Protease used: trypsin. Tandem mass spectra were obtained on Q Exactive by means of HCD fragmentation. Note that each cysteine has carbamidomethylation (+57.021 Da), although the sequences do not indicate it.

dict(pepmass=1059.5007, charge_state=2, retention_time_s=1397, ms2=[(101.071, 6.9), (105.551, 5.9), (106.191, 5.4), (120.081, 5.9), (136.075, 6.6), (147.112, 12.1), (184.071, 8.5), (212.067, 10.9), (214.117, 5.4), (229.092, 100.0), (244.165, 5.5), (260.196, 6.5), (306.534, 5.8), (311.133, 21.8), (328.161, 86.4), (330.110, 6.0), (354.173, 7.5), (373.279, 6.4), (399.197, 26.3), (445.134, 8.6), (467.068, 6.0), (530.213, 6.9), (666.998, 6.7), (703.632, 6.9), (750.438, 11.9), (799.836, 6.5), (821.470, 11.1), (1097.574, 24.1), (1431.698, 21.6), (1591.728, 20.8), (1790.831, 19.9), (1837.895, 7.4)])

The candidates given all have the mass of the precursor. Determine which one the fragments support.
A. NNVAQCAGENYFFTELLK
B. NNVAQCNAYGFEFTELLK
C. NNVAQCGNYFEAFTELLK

Best fit: C
Matched b and y ions stand at 10 for A, 10 for B and 12 for C.

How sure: almost certain, 99%
Identified fragments: 101.071 (imm(Q)); 120.081 (imm(F)); 136.075 (imm(Y)); 147.112 (y1); 212.067 (b2-NH3); 214.117 (int. NV); 229.092 (b2); 260.196 (y2); 311.133 (b3-NH3); 328.161 (b3); 373.279 (y3); 399.197 (b4); 750.438 (y6); 821.470 (y7); 1097.574 (y9); 1431.698 (y12); 1591.728 (y13); 1790.831 (y15)